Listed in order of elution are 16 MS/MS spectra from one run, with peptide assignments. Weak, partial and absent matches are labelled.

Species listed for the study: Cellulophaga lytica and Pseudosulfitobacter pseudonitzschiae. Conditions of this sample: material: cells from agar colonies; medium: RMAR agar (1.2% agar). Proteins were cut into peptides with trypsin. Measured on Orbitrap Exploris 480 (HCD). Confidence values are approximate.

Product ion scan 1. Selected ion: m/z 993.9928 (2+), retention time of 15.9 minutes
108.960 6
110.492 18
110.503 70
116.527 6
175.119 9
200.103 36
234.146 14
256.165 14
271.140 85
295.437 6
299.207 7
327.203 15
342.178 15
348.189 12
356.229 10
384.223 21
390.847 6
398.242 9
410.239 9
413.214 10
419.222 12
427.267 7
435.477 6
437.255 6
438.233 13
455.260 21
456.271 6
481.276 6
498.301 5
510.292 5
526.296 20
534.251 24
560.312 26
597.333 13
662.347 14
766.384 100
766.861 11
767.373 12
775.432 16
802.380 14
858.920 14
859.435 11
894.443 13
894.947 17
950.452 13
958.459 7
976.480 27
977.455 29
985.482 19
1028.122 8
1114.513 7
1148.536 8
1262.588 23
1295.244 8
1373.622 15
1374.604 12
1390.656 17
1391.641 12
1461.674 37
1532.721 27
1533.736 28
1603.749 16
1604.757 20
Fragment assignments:
y2+	234.146
y3+	348.189
y4+	419.222
y5+	534.251
y6+	662.347
y7+	775.432
y10+	1148.536
y11+	1262.588
y12+	1390.656
y13+	1461.674
y14+	1532.721
y14++	766.861
y15+	1603.749
y15++	802.380
y16++	858.920
y17++	894.443
y18++	958.459
b2+	200.103
b3+	271.140
b4+	384.223
b5+	455.260
b6+	526.296
b7+	597.333
y12-NH3+	1373.622
b5-H2O+	437.255
b5-NH3+	438.233
b10-H2O+	950.452
a4+	356.229
a5+	427.267
a6+	498.301
precursor-NH3++	985.482
internal ALA	256.165
internal ALAA	327.203
internal AAAQ	342.178
y17++ iso1	894.947
y14+ iso1	1533.736
y15+ iso1	1604.757
Match: AQALAAAQNEEDLKDANSK [0.99]
Modified residues: none | Theoretical neutral mass: 1985.9654 Da | Bonds covered: 15 of 18 | Order not fixed by the main ion series: E10-D12, S18-K19

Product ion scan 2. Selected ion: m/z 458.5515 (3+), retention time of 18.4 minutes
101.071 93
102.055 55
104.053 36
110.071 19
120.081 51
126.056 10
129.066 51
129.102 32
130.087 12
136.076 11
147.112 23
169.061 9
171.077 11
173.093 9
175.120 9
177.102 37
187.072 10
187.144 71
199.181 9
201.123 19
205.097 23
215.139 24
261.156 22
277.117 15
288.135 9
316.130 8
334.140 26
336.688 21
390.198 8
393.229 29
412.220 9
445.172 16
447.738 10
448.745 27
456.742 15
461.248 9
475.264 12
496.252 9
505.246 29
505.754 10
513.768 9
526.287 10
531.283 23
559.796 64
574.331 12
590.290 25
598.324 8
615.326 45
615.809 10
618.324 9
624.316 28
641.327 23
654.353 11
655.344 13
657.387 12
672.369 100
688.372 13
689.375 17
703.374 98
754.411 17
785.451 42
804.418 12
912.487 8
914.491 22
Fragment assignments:
y1+	147.112
y5+	641.327
y6+	754.411
y8+	912.487
y8++	456.742
y9++	513.768
y1-H2O+	129.102
y1-NH3+	130.087
y8-H2O++	447.738
y9-NH3++	505.246
a1+	102.055
M immonium	104.053
H immonium	110.071
Match: ESMNGTIDHLEK [0.90]
Modified residues: none | Theoretical neutral mass: 1372.6293 Da | Bonds covered: 5 of 11 | Order not fixed by the main ion series: E1-M3, G5-T6, D8-E11
Probably mixed in: GAEGFEIGPKENK/3 at m/z 459.23, with b2+ 129.066, y2+ 261.156, y3+ 390.198, y6+ 672.369, y7+ 785.451, y8+ 914.491

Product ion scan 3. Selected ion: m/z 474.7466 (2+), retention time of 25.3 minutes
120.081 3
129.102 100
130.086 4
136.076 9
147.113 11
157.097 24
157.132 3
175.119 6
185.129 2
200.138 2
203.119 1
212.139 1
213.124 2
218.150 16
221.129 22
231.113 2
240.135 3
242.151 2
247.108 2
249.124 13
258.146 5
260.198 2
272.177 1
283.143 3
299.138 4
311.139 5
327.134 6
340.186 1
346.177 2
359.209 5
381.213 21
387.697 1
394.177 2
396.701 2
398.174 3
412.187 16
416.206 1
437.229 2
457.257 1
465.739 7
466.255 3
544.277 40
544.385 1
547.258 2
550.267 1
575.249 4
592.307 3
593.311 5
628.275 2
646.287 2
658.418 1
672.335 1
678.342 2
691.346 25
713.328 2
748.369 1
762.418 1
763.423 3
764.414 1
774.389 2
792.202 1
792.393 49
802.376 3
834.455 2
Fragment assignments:
y1+	147.113
y2+	218.150
y3+	381.213
y4+	544.277
y5+	691.346
y5++	346.177
y6+	792.393
y6++	396.701
b2+	157.097
b3+	258.146
b7+	802.376
y1-NH3+	130.086
y2-H2O+	200.138
y6-H2O+	774.389
y6-H2O++	387.697
y7-H2O++	437.229
b3-H2O+	240.135
b5-H2O+	550.267
b6-H2O+	713.328
a2+	129.102
precursor-H2O++	465.739
internal TF-CO	221.129
internal TF-H2O	231.113
internal TF	249.124
internal FY-CO	283.143
internal YY-CO	299.138
internal FY	311.139
internal YY	327.134
internal TFY-H2O	394.177
internal YYA	398.174
internal TFY	412.187
internal TFYY	575.249
F immonium	120.081
Y immonium	136.076
Match: GVTFYYAK [0.99]
Modified residues: none | Theoretical neutral mass: 947.4753 Da | Bonds covered: 6 of 7 | Order not fixed by the main ion series: G1-V2

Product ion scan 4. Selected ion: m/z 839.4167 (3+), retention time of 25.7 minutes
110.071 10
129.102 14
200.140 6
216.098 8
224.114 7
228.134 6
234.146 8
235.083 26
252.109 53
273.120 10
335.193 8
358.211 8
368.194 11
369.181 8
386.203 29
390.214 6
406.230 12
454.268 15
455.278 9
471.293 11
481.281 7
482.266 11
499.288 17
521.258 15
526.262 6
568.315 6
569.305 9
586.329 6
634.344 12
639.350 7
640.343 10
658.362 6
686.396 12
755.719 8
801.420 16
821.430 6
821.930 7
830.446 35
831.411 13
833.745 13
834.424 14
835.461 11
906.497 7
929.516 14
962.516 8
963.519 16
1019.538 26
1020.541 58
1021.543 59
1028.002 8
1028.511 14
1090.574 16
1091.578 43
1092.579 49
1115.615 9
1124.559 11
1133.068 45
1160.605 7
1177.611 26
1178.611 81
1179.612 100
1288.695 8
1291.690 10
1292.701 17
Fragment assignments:
y6+	686.396
y7+	801.420
y8+	929.516
y10+	1115.615
y18++	1028.002
y20++	1133.068
y20+++	755.719
b2+	252.109
y20-NH3++	1124.559
b2-NH3+	235.083
a2+	224.114
precursor-NH3+++	833.745
H immonium	110.071
y18++ iso1	1028.511
Match: NHPLNDNYANTFSVKDGNIQVR [0.90]
Modified residues: none | Theoretical neutral mass: 2515.2204 Da | Bonds covered: 6 of 21 | Order not fixed by the main ion series: N1-H2, P3-L4, N5-F12, S13-V14, G17-R22

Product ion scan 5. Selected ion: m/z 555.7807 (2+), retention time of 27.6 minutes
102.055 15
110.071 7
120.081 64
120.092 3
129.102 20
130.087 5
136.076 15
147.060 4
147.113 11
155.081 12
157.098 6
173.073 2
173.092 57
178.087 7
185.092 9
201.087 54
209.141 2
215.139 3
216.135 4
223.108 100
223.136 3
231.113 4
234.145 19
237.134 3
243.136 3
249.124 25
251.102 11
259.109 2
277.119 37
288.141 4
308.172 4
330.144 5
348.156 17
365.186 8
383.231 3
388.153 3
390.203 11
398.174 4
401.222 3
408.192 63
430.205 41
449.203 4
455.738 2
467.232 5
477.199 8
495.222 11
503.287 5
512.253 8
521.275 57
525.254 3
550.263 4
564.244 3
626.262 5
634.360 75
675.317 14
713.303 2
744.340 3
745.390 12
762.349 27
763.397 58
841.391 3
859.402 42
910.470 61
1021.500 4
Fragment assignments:
y1+	147.113
y2+	234.145
y3+	408.192
y4+	521.275
y5+	634.360
y6+	763.397
y7+	910.470
y7++	455.738
b2+	201.087
b3+	348.156
b4+	477.199
y1-H2O+	129.102
y1-NH3+	130.087
y2-H2O+	216.135
y6-H2O+	745.390
y8-H2O+	1021.500
b3-H2O+	330.144
b7-H2O+	859.402
a2+	173.092
a4+	449.203
internal EI-CO	215.139
internal EI	243.136
internal EF-CO	249.124
internal EF-H2O	259.109
internal EF	277.119
internal FEI	390.203
internal IIC[+71.0371]	401.222
internal FEII	503.287
E immonium	102.055
F immonium	120.081
Match: AEFEIIC[+71.0371]SK [0.90]

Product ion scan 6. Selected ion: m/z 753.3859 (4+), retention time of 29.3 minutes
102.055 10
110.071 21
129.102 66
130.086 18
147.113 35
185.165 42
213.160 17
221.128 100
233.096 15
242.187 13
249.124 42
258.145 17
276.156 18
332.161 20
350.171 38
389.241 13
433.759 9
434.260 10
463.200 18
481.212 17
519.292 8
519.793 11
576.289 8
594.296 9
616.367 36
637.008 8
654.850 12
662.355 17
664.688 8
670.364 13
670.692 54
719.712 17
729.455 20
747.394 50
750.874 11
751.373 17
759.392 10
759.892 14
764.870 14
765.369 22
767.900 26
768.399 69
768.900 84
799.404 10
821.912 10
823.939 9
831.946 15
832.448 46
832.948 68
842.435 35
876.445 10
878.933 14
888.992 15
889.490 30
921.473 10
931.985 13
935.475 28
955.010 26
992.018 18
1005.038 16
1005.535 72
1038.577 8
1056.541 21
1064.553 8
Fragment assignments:
y6+	662.355
y7+	799.404
y12++	654.850
y15++	832.448
y23+++	842.435
b2+	213.160
y15-NH3++	823.939
a2+	185.165
a3+	242.187
E immonium	102.055
H immonium	110.071
y15++ iso1	832.948
Match: VLGDTPTAEQDYGLNKPGEIIHEVGTTR [0.60]
Probably mixed in: TFTMIKPDGVENGHIGGILEK/3 at m/z 752.73, with y1+ 147.113, b2+ 249.124, y2+ 276.156, b3+ 350.171, y3+ 389.241, b4+ 481.212, b5+ 594.296, y6+ 616.367, y7+ 729.455

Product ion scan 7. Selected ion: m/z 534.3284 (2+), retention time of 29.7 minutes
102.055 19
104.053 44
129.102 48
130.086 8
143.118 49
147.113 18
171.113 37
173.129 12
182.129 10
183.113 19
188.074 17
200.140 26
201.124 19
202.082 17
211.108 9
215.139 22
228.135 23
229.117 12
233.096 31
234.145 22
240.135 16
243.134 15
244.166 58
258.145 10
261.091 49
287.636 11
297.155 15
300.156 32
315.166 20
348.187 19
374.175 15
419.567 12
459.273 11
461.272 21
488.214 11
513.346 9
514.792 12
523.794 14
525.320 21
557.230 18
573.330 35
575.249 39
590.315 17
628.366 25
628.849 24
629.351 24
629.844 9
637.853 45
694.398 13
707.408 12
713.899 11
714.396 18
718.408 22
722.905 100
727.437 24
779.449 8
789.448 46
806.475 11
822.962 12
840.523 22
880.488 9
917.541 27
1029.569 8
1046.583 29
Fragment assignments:
y1+	147.113
y2+	244.166
y5+	513.346
y6+	628.366
y7+	727.437
y8+	840.523
b2+	228.135
y1-H2O+	129.102
y1-NH3+	130.086
b2-NH3+	211.108
b7-H2O+	707.408
b8-H2O+	806.475
a2+	200.140
precursor-H2O++	525.320
Match: QVLVDLGVPK [0.99]
Modified residues: none | Theoretical neutral mass: 1066.6386 Da | Bonds covered: 6 of 9 | Order not fixed by the main ion series: Q1-V2, L6-V8
Probably mixed in: MELNSIGLEVEKAKELNSK/4 at m/z 533.79, with y2+ 234.145, b2+ 261.091, y3+ 348.187, b3+ 374.175, y4+ 461.272, b5+ 575.249, y5+ 590.315, y6+ 718.408, y7+ 789.448, y8+ 917.541, y9+ 1046.583

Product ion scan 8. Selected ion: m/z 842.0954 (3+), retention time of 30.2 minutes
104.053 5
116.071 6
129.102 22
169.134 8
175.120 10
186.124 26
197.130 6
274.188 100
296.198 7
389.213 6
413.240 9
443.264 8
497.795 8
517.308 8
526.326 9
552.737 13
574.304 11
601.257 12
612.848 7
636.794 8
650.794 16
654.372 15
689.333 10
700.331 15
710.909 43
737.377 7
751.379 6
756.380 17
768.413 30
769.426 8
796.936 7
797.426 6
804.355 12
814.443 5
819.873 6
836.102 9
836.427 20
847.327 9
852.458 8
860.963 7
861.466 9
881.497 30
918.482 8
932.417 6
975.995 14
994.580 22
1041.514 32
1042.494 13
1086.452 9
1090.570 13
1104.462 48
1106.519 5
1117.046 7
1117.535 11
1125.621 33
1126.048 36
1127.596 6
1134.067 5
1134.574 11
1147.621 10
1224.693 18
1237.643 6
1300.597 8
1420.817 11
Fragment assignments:
y1+	175.120
y2+	274.188
y3+	389.213
y4+	517.308
y5+	654.372
y6+	768.413
y7+	881.497
y8+	994.580
y8++	497.795
y9+	1125.621
y10+	1224.693
y10++	612.848
y12+	1420.817
y12++	710.909
y14++	796.936
y15++	860.963
y16++	918.482
y17++	975.995
y18++	1041.514
y20++	1134.067
y20+++	756.380
b5+	443.264
b6+	574.304
b7+	689.333
b8+	804.355
b9+	932.417
b11+	1104.462
b11++	552.737
b12++	601.257
b13+	1300.597
b13++	650.794
b14++	700.331
b21++	1126.048
y6-NH3+	751.379
y15-NH3++	852.458
b11-H2O+	1086.452
b21-H2O++	1117.046
b21-NH3++	1117.535
precursor-H2O+++	836.102
precursor-NH3+++	836.427
internal PV-CO	169.134
internal GK	186.124
internal PV	197.130
internal PVV	296.198
M immonium	104.053
y15++ iso1	861.466
y20++ iso1	1134.574
Match: SGIGKMDDQGDPVVMLLNHKDVR [0.99]
Modified residues: none | Theoretical neutral mass: 2523.2574 Da | Bonds covered: 18 of 22 | Order not fixed by the main ion series: S1-I3, G4-K5, G10-D11

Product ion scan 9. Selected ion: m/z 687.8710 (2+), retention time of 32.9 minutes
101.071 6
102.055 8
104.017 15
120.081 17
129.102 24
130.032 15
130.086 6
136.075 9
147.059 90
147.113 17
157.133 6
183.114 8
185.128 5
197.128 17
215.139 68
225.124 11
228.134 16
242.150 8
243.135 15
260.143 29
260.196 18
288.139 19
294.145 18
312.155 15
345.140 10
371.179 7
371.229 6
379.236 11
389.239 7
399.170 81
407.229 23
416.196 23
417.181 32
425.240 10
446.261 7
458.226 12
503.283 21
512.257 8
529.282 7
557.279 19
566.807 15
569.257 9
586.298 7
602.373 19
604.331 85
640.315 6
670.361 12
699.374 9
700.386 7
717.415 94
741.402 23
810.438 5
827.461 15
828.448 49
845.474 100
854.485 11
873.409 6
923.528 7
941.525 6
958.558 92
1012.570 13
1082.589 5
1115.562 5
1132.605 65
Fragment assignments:
y1+	147.113
y2+	260.196
y3+	389.239
y4+	503.283
y5+	604.331
y6+	717.415
y7+	845.474
y8+	958.558
y9+	1132.605
y9++	566.807
b2+	243.135
b3+	417.181
y1-H2O+	129.102
y1-NH3+	130.086
y3-H2O+	371.229
y6-NH3+	700.386
y7-H2O+	827.461
y7-NH3+	828.448
y8-NH3+	941.525
b2-H2O+	225.124
b3-H2O+	399.170
b4-H2O+	512.257
b5-H2O+	640.315
a1+	102.055
a2+	215.139
internal LQ	242.150
internal LC[+71.0371]-CO	260.143
internal LC[+71.0371]	288.139
internal TNE	345.140
internal C[+71.0371]LQ	416.196
internal ITNE	458.226
internal LC[+71.0371]LQ	529.282
Q immonium	101.071
Match: ELC[+71.0371]LQITNELK [0.90]

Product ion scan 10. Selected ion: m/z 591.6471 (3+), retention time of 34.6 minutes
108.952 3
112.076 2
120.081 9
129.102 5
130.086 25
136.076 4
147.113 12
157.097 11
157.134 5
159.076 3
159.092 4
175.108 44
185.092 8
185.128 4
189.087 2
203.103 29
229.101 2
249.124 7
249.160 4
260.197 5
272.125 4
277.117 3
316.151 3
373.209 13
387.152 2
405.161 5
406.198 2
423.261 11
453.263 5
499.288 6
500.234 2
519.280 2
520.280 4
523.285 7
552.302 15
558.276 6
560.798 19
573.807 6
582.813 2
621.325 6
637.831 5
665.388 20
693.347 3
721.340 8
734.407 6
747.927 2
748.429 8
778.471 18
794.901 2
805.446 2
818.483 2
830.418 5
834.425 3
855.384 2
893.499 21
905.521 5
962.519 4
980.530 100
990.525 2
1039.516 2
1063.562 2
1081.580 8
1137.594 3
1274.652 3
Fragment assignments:
y1+	147.113
y3+	373.209
y4+	520.280
y5+	621.325
y6+	734.407
y7+	805.446
y9+	990.525
y10+	1137.594
y11+	1274.652
y11++	637.831
y13++	794.901
y14++	830.418
b2+	185.128
b9+	1039.516
y1-H2O+	129.102
y1-NH3+	130.086
y12-NH3++	693.347
a2+	157.134
F immonium	120.081
W immonium	159.092
Match: LAWQHFNAAITFPEK [0.90]
Modified residues: none | Theoretical neutral mass: 1771.9046 Da | Bonds covered: 11 of 14 | Order not fixed by the main ion series: W3-Q4, N7-A8, P13-E14
Probably mixed in: TTSDLLEYIK/2 at m/z 591.82, with b2+ 203.103, y2+ 260.197, b4+ 405.161, y3+ 423.261, y4+ 552.302, y5+ 665.388, y6+ 778.471, y7+ 893.499, y8+ 980.530, y9+ 1081.580

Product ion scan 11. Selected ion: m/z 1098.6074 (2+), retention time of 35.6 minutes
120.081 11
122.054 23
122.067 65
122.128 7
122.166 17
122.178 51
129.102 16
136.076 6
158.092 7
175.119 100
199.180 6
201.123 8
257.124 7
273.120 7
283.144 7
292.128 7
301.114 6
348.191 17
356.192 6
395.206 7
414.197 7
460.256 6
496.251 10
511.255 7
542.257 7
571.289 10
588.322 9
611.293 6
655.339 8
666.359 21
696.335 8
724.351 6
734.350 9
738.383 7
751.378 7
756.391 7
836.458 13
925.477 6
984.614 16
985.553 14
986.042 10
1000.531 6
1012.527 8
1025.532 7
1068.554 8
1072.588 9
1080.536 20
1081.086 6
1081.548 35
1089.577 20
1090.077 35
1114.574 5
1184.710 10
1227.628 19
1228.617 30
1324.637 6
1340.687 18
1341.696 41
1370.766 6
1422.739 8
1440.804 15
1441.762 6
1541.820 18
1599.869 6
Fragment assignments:
y10+	1072.588
b3+	257.124
b4+	356.192
b6+	542.257
b7+	655.339
b10+	1025.532
y1-H2O+	129.102
a2+	158.092
precursor-NH3++	1090.077
Match: NAAVADIKNQVANLSVQIAEK [0.90]
Modified residues: none | Theoretical neutral mass: 2195.1910 Da | Bonds covered: 6 of 20 | Order not fixed by the main ion series: N1-A3, A5-D6, K8-Q10, A12-K21

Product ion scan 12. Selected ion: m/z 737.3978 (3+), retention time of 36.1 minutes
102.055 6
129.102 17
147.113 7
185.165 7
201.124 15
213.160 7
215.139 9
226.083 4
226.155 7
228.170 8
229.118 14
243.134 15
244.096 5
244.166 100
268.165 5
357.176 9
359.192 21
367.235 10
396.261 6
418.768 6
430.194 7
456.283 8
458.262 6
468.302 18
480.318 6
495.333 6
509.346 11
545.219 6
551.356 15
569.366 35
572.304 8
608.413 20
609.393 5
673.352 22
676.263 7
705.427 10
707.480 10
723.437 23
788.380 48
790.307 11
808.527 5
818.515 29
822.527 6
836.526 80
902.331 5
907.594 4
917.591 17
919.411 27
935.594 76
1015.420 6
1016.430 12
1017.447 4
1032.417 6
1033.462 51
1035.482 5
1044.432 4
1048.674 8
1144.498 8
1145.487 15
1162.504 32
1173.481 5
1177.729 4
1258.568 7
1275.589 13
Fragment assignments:
y1+	147.113
y2+	244.166
y3+	359.192
y4+	458.262
y5+	572.304
y6+	673.352
y7+	788.380
y8+	919.411
y9+	1033.462
y10+	1162.504
y11+	1275.589
b2+	229.118
b4+	456.283
b5+	569.366
b7+	723.437
b8+	836.526
b8++	418.768
b9+	935.594
b9++	468.302
b10+	1048.674
b11+	1177.729
y1-H2O+	129.102
y2-H2O+	226.155
y9-NH3+	1016.430
y10-H2O+	1144.498
y10-NH3+	1145.487
y11-NH3+	1258.568
b5-H2O+	551.356
b7-H2O+	705.427
b8-H2O+	818.515
b9-H2O+	917.591
a1+	102.055
a2+	201.124
a8+	808.527
a9+	907.594
internal IV-CO	185.165
internal IV	213.160
internal LE-CO	215.139
internal VK	228.170
internal LE	243.134
internal IPG	268.165
internal LEN	357.176
internal PGIV	367.235
internal KIPG	396.261
internal DTNV	430.194
internal PGIVL	480.318
Match: EVVKIPGIVLENMDTNVDPK [0.99]
Modified residues: none | Theoretical neutral mass: 2209.1664 Da | Bonds covered: 16 of 19 | Order not fixed by the main ion series: E1-V2, V3-K4, P6-G7

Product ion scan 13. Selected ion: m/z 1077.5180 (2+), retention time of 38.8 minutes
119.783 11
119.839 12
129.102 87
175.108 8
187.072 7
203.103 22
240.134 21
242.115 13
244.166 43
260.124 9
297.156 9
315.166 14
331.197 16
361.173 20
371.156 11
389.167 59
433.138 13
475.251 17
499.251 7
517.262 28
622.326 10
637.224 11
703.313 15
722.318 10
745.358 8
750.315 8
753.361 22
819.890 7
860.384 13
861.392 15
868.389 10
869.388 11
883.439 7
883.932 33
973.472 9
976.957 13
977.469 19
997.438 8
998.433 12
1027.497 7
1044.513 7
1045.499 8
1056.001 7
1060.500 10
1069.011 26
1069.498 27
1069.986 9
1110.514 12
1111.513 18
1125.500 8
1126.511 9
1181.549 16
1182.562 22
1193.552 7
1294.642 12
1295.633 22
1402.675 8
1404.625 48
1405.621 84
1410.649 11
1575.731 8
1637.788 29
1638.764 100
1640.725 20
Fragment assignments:
y2+	244.166
y3+	331.197
y5+	475.251
y6+	622.326
y7+	753.361
y8+	868.389
y9+	997.438
y10+	1110.514
y11+	1181.549
y12+	1294.642
y16++	883.439
b2+	203.103
b3+	260.124
b4+	389.167
b5+	517.262
b7+	745.358
b8+	860.384
b9+	973.472
b10+	1044.513
y1-H2O+	129.102
b3-H2O+	242.115
b4-H2O+	371.156
b5-H2O+	499.251
a2+	175.108
a4+	361.173
precursor-NH3++	1069.011
internal GEK-H2O	297.156
internal GEK	315.166
y11+ iso1	1182.562
Match: TTGEKPMDLALEDMFGSSPK [0.90]
Modified residues: none | Theoretical neutral mass: 2153.0021 Da | Bonds covered: 15 of 19 | Order not fixed by the main ion series: P6-M7, G16-S17, P19-K20

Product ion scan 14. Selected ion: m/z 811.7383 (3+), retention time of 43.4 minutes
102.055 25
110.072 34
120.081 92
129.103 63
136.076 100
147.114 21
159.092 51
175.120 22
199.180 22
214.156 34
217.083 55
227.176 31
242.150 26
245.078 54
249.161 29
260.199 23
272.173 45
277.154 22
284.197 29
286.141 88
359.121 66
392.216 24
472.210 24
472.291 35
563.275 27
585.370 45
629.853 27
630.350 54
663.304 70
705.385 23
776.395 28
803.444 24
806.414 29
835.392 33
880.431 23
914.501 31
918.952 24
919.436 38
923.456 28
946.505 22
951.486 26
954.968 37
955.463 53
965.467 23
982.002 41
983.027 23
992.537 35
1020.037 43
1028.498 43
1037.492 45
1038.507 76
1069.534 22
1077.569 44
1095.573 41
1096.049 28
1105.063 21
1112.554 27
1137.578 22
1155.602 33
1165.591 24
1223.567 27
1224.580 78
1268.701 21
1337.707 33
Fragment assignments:
y1+	175.120
y2+	272.173
y4+	472.291
y5+	585.370
y8+	914.501
y9+	1077.569
y11+	1337.707
b2+	245.078
b3+	359.121
b4+	472.210
y7-NH3++	392.216
a2+	217.083
E immonium	102.055
H immonium	110.072
F immonium	120.081
Y immonium	136.076
Match: DENLELMNHFLYNNTLSIPR [0.99]
Modified residues: none | Theoretical neutral mass: 2432.1794 Da | Bonds covered: 10 of 19 | Order not fixed by the main ion series: D1-E2, E5-H9, F10-L11, N13-T15, S17-I18

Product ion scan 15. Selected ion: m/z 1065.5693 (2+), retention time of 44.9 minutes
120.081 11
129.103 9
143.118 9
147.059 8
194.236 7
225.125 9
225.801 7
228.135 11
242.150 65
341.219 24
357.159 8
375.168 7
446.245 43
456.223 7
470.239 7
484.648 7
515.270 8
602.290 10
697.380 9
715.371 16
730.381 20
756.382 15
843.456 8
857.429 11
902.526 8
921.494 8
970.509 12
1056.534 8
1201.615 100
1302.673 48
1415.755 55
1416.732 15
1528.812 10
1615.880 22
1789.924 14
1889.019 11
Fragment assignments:
y4+	446.245
y6+	730.381
y7+	843.456
y10+	1201.615
y11+	1302.673
y12+	1415.755
y13+	1528.812
y14+	1615.880
y15+	1789.924
b2+	242.150
b3+	341.219
b4+	515.270
b5+	602.290
b6+	715.371
y1-H2O+	129.103
b2-NH3+	225.125
b6-H2O+	697.380
internal QV	228.135
internal C[+71.0371]SI-H2O	357.159
internal C[+71.0371]SI	375.168
internal PNFLHF	756.382
F immonium	120.081
Match: IQVC[+71.0371]SILTPNFLHFPMAK [0.90]

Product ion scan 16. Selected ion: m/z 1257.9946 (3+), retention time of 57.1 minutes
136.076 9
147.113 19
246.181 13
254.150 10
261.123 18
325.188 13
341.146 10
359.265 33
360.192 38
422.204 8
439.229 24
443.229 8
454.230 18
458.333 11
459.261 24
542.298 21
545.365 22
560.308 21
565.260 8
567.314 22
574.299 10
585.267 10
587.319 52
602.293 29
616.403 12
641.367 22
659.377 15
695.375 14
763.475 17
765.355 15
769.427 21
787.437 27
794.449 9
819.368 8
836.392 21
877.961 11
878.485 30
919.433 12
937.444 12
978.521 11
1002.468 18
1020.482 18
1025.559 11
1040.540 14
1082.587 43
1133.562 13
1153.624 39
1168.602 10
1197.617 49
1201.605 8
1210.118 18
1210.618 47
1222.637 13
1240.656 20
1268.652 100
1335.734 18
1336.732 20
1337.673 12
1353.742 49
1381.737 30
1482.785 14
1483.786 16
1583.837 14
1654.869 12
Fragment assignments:
y1+	147.113
y2+	246.181
y3+	359.265
y4+	458.333
y5+	545.365
y6+	616.403
y7+	763.475
y9+	1025.559
y10+	1082.587
y11+	1197.617
y12+	1268.652
y13+	1381.737
y14+	1482.785
y15+	1583.837
y16+	1654.869
y23++	1210.118
b5+	560.308
b6+	659.377
b7+	787.437
b11+	1240.656
b12+	1353.742
y23-NH3++	1201.605
b4-H2O+	443.229
b5-H2O+	542.298
b6-H2O+	641.367
b7-H2O+	769.427
b11-H2O+	1222.637
b12-H2O+	1335.734
internal PGV	254.150
internal PY	261.123
internal VQP	325.188
internal QPD	341.146
internal PYV	360.192
internal PGVAN	439.229
internal PDQI	454.230
internal PYVV	459.261
internal PDQII	567.314
internal PYVVQ	587.319
internal PGVANY	602.293
Y immonium	136.076
y23++ iso1	1210.618
b12-H2O+ iso1	1336.732
y14+ iso1	1483.786
Match: SIPYVVQPDQIIPGVANYYATTIADGFDFASVLVK [0.99]
Modified residues: none | Theoretical neutral mass: 3770.9447 Da | Bonds covered: 20 of 34 | Order not fixed by the main ion series: S1-V5, P8-I11, P13-Y19, F27-D28